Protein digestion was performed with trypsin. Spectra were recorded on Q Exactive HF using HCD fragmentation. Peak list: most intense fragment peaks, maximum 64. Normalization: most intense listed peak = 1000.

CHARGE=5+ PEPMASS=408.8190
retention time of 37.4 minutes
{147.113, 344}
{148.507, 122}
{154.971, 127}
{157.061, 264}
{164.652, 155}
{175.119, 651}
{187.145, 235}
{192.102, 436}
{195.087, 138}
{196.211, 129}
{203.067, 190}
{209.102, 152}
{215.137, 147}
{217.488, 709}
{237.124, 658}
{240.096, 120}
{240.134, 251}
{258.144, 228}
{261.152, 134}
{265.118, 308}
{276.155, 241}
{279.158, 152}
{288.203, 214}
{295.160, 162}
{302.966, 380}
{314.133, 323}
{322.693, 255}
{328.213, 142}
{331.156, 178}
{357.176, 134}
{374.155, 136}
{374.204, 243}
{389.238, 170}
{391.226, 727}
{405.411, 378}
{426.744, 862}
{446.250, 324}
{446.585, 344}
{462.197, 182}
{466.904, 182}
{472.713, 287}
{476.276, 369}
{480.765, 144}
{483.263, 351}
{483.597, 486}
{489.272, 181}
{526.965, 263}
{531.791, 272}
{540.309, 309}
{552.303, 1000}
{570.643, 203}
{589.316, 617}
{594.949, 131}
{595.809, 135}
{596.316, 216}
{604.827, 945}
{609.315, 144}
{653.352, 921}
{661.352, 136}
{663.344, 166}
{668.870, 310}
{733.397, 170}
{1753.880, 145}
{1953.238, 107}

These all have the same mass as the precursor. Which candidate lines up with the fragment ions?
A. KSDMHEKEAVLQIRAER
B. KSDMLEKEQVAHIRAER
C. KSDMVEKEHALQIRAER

B
How many b and y ions match? 6 for A, 16 for B and 6 for C.

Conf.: 99%
Fragment annotation: [(175.119, "y1"), (261.152, "y6+++"), (314.133, "b3-NH3"), (322.693, "y5++"), (331.156, "b3"), (357.176, "internal-EQV"), (391.226, "y6++"), (405.411, "parent-NH3^5"), (426.744, "y7++"), (446.250, "y11+++"), (446.585, "y11+++ isotope"), (462.197, "b4"), (476.276, "y8++"), (489.272, "y12+++"), (526.965, "y13+++"), (531.791, "y9-NH3++"), (540.309, "y9++"), (570.643, "y14+++"), (596.316, "y10-NH3++"), (604.827, "y10++"), (668.870, "y11++"), (733.397, "y12++")]